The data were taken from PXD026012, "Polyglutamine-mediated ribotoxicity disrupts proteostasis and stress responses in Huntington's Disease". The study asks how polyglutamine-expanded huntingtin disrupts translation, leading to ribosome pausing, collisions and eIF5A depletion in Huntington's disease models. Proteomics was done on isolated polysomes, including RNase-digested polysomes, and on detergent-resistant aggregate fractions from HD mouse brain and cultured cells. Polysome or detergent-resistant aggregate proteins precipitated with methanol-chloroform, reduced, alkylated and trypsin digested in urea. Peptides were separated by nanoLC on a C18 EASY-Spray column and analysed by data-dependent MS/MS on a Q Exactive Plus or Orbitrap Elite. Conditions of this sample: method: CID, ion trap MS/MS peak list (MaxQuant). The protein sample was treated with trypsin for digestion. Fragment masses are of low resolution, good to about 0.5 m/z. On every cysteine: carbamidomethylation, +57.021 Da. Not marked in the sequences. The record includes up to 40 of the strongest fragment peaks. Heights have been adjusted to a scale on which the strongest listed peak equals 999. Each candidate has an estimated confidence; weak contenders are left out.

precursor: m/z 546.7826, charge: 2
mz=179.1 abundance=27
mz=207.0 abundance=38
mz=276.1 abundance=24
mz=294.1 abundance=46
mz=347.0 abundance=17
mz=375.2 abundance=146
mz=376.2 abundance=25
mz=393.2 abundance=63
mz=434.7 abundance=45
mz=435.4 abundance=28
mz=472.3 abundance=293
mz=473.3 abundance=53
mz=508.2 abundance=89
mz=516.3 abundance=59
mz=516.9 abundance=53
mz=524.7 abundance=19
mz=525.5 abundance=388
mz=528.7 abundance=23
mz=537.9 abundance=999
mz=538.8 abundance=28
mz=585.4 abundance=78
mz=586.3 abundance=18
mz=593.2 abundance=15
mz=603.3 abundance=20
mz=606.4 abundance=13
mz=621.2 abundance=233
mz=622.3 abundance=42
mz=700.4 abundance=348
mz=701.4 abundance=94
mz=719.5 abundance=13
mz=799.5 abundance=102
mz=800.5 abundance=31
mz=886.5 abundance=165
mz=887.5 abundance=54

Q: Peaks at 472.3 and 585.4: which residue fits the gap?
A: Delta = 113.1; match: leucine or isoleucine (L/I) (residue mass 113.1).

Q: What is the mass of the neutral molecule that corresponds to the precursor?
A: 1091.551 Da, which is the difference m/z − 1.00728 multiplied by 2.

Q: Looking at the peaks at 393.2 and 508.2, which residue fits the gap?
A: Difference 115.0, in line with aspartate (D) (residue mass 115.0).

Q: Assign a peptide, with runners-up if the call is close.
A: [+43.0058]-YSVDIPLDK
Assignment confidence: 85%

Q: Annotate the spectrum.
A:
179.1: a1
207.0: b1
276.1: b2-18
294.1: b2
375.2: b3-18 or y3
393.2: b3
434.7: y8-18^2
472.3: y4
473.3: y4 isotope
508.2: b4
537.9: precursor-18^2
585.4: y5
586.3: y5 isotope
603.3: b5-18
621.2: b5
622.3: b5 isotope
700.4: y6
701.4: y6 isotope
799.5: y7
800.5: y7 isotope
886.5: y8
887.5: y8 isotope

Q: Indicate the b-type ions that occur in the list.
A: b1, b2, b3, b4 and b5.

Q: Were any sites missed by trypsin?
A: None were missed.

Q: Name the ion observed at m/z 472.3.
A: The peak at m/z 472.3 is the ion y4, which here means the last 4 residues (PLDK), charge 1+.

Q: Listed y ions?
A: y4, y5, y6, y7 and y8.